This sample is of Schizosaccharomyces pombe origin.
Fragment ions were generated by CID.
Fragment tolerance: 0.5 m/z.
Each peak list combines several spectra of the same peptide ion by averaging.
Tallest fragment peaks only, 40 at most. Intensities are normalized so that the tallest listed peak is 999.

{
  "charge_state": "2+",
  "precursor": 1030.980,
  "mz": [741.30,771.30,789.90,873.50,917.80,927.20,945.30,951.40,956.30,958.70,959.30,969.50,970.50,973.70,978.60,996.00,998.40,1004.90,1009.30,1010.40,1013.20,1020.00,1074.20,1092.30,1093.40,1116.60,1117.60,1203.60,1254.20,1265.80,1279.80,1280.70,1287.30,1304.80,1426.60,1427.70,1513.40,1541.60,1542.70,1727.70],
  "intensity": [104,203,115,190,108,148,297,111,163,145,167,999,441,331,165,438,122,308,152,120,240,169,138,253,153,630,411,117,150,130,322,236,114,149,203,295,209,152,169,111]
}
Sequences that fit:
1. M(ox)ADSVDFYFPTGPIELDK [90%]
Monoisotopic mass: 2059.9449 Da | Intensity explained: 54%
Fragment assignments:
y_9	969.50
y_10	1116.60
y_9 13C	970.50
y_10 13C	1117.60
y_11	1279.80
b_8	945.30
b_9	1092.30
y_11 13C	1280.70
y_12	1426.60
y_7	771.30
y_13 13C	1542.70
b_9 13C	1093.40
y_13	1541.60
b_8-H2O	927.20
b_9-H2O	1074.20
y_15	1727.70
y_9-H2O	951.40